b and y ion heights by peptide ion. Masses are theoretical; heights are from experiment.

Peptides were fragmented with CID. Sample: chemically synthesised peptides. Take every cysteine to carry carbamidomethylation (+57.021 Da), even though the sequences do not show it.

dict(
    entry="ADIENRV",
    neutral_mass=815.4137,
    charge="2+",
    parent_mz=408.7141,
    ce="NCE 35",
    peak_list={
    517.273: (1.000, "y(4)+"),
    315.682: (0.980, "y(5)++"),
    630.357: (0.660, "y(5)+"),
    388.230: (0.500, "y(3)+"),
    350.175: (0.290, "b(6)++"),
    187.071: (0.260, "b(2)+"),
    300.155: (0.250, "b(3)+"),
    699.342: (0.190, "b(6)+"),
    429.198: (0.140, "b(4)+"),
    373.196: (0.080, "y(6)++"),
    274.187: (0.050, "y(2)+"),
    745.384: (0.050, "y(6)+"),
    118.086: (0.020, "y(1)+"),
    543.241: (0.020, "b(5)+")
}
)

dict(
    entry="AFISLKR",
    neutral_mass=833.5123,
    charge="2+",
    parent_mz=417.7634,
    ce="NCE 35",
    peak_list={
    503.330: (1.000, "y(4)+"),
    616.414: (0.810, "y(5)+"),
    308.711: (0.710, "y(5)++"),
    219.113: (0.430, "b(2)+"),
    382.245: (0.260, "y(6)++"),
    175.119: (0.190, "y(1)+"),
    303.214: (0.180, "y(2)+"),
    332.197: (0.140, "b(3)+"),
    532.313: (0.040, "b(5)+"),
    252.169: (0.020, "y(4)++"),
    660.408: (0.020, "b(6)+"),
    330.708: (0.010, "b(6)++"),
    763.482: (0.010, "y(6)+")
}
)

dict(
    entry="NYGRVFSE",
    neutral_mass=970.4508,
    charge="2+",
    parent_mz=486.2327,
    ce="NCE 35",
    peak_list={
    694.352: (1.000, "y(6)+"),
    737.373: (0.260, "b(6)+"),
    278.114: (0.250, "b(2)+"),
    235.092: (0.220, "y(2)+"),
    429.211: (0.130, "y(7)++"),
    824.405: (0.110, "b(7)+"),
    590.305: (0.090, "b(5)+"),
    382.161: (0.070, "y(3)+"),
    412.706: (0.070, "b(7)++"),
    148.060: (0.040, "y(1)+"),
    637.330: (0.030, "y(5)+"),
    335.135: (0.020, "b(3)+"),
    369.190: (0.020, "b(6)++"),
    857.415: (0.020, "y(7)+"),
    491.236: (0.010, "b(4)+")
}
)

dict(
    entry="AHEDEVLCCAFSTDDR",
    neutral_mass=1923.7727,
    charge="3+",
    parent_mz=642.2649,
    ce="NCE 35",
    peak_list={
    593.253: (1.000, "y(5)+"),
    740.321: (0.450, "y(6)+"),
    566.213: (0.290, "y(9)++"),
    666.771: (0.280, "b(11)++"),
    710.287: (0.260, "b(12)++"),
    506.221: (0.240, "y(4)+"),
    557.718: (0.230, "b(9)++"),
    794.368: (0.210, "b(7)+"),
    811.358: (0.140, "y(7)+"),
    681.284: (0.130, "b(6)+"),
    971.389: (0.120, "y(8)+"),
    405.173: (0.110, "y(3)+"),
    486.198: (0.110, "y(8)++"),
    477.703: (0.080, "b(8)++"),
    954.399: (0.080, "b(8)+"),
    622.755: (0.070, "y(10)++"),
    818.324: (0.070, "b(14)++"),
    1185.466: (0.070, "b(10)+"),
    370.664: (0.060, "y(6)++"),
    397.688: (0.050, "b(7)++"),
    290.146: (0.040, "y(2)+"),
    406.183: (0.040, "y(7)++"),
    760.811: (0.040, "b(13)++"),
    1131.419: (0.040, "y(9)+"),
    582.215: (0.020, "b(5)+"),
    875.838: (0.020, "b(15)++"),
    1114.429: (0.020, "b(9)+")
}
)

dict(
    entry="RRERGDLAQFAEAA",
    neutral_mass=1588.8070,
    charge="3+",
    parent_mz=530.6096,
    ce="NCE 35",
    peak_list={
    477.765: (1.000, "b(8)++"),
    715.368: (0.958, "b(12)++"),
    750.887: (0.282, "b(13)++"),
    650.847: (0.197, "b(11)++"),
    615.329: (0.183, "b(10)++"),
    707.336: (0.113, "y(7)+"),
    541.794: (0.070, "b(9)++"),
    299.680: (0.056, "b(4)++"),
    385.704: (0.056, "b(6)++"),
    442.252: (0.056, "b(3)+"),
    161.092: (0.028, "y(2)+"),
    313.210: (0.028, "b(2)+"),
    361.172: (0.028, "y(4)+"),
    508.240: (0.028, "y(5)+")
}
)

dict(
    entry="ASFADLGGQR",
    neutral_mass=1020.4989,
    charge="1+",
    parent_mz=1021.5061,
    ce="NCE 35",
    peak_list={
    530.305: (1.000, "y(5)+"),
    645.331: (0.040, "y(6)+"),
    863.437: (0.040, "y(8)+"),
    417.220: (0.030, "y(4)+"),
    605.293: (0.020, "b(6)+"),
    716.369: (0.020, "y(7)+"),
    847.394: (0.020, "b(9)+"),
    492.209: (0.010, "b(5)+"),
    662.314: (0.010, "b(7)+"),
    950.469: (0.010, "y(9)+")
}
)

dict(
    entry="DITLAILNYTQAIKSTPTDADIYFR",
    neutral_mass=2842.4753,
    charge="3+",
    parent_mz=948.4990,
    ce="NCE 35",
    peak_list={
    1097.526: (1.000, "y(9)+"),
    707.354: (0.670, "y(12)++"),
    1430.789: (0.450, "b(13)+"),
    1109.063: (0.300, "y(19)++"),
    1052.521: (0.290, "y(18)++"),
    549.267: (0.200, "y(9)++"),
    1165.605: (0.200, "y(20)++"),
    1285.606: (0.120, "y(11)+"),
    1000.473: (0.110, "y(8)+"),
    627.371: (0.090, "b(6)+"),
    863.444: (0.090, "y(15)++"),
    740.455: (0.080, "b(7)+"),
    799.415: (0.080, "y(14)++"),
    995.499: (0.080, "y(17)++"),
    1201.124: (0.080, "y(21)++"),
    514.287: (0.070, "b(5)+"),
    784.399: (0.070, "y(6)+"),
    873.985: (0.070, "b(16)++"),
    899.426: (0.070, "y(7)+"),
    1413.701: (0.070, "y(12)+"),
    823.462: (0.060, "b(15)++"),
    854.498: (0.060, "b(8)+"),
    922.512: (0.060, "b(17)++"),
    1017.562: (0.060, "b(9)+"),
    1198.574: (0.060, "y(10)+"),
    1261.655: (0.060, "b(23)++"),
    1317.705: (0.060, "b(12)+"),
    485.251: (0.050, "y(3)+"),
    598.335: (0.050, "y(4)+"),
    779.946: (0.050, "b(14)++"),
    913.968: (0.050, "y(16)++"),
    1180.123: (0.050, "b(22)++"),
    1746.964: (0.050, "b(16)+"),
    713.362: (0.040, "y(5)+"),
    1118.609: (0.040, "b(10)+"),
    1246.668: (0.040, "b(11)+"),
    1257.666: (0.040, "y(22)++"),
    299.671: (0.030, "y(4)++"),
    763.896: (0.030, "y(13)++"),
    1066.068: (0.030, "b(20)++"),
    1123.581: (0.030, "b(21)++"),
    599.791: (0.020, "y(10)++"),
    973.036: (0.020, "b(18)++"),
    1030.549: (0.020, "b(19)++"),
    1308.189: (0.020, "y(23)++"),
    1335.189: (0.020, "b(24)++"),
    500.740: (0.010, "y(8)++"),
    643.307: (0.010, "y(11)++"),
    1558.884: (0.010, "b(14)+")
}
)

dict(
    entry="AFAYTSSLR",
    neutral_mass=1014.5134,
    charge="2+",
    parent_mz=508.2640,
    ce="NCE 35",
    peak_list={
    797.415: (1.000, "y(7)+"),
    726.378: (0.530, "y(6)+"),
    563.315: (0.420, "y(5)+"),
    219.113: (0.410, "b(2)+"),
    462.267: (0.310, "y(4)+"),
    290.150: (0.260, "b(3)+"),
    375.235: (0.200, "y(3)+"),
    453.213: (0.190, "b(4)+"),
    472.745: (0.150, "y(8)++"),
    554.261: (0.120, "b(5)+"),
    288.203: (0.080, "y(2)+"),
    399.211: (0.080, "y(7)++"),
    641.293: (0.080, "b(6)+"),
    175.119: (0.060, "y(1)+"),
    841.409: (0.060, "b(8)+"),
    728.325: (0.030, "b(7)+")
}
)

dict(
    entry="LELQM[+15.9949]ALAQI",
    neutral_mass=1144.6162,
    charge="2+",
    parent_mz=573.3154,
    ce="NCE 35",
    peak_list={
    815.433: (1.000, "b(7)+"),
    444.282: (0.600, "y(4)+"),
    331.198: (0.360, "y(3)+"),
    886.470: (0.290, "b(8)+"),
    702.349: (0.190, "b(6)+"),
    1014.529: (0.130, "b(9)+"),
    260.160: (0.120, "y(2)+"),
    631.312: (0.110, "b(5)+"),
    484.277: (0.100, "b(4)+"),
    243.134: (0.090, "b(2)+"),
    515.319: (0.090, "y(5)+"),
    662.354: (0.070, "y(6)+"),
    356.218: (0.030, "b(3)+"),
    790.413: (0.030, "y(7)+")
}
)